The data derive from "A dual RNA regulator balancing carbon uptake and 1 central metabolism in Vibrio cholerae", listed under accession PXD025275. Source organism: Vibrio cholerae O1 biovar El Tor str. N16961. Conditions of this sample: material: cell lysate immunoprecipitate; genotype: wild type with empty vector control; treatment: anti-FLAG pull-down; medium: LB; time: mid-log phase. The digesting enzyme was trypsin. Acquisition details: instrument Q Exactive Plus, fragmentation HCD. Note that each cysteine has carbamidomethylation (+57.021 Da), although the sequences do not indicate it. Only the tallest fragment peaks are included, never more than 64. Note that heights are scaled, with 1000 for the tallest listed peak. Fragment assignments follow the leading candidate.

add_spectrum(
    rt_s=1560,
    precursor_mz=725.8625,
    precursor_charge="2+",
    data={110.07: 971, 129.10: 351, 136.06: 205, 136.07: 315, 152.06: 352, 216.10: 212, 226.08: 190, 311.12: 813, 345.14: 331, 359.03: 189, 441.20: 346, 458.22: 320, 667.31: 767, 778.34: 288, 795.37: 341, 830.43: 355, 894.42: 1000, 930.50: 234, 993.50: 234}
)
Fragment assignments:
- y7, 667.31
- y8, 795.37
- y10, 993.50
- b2, 216.10
- b3, 345.14
- b4, 458.22
- y1-H2O, 129.10
- y8-NH3, 778.34
- y9-CH4SO, 830.43
- b4-NH3, 441.20
Ranking:
- QSELVVQGSASM[Oxidation]AK: 0.90
Monoisotopic mass: 1449.7133 Da
Cleavages seen: 5 of 13
From protein: Membrane-bound lytic murein transglycosylase A (mltA, Q9KPQ4)
Organism: Vibrio cholerae
Observed mass: 1449.710 Da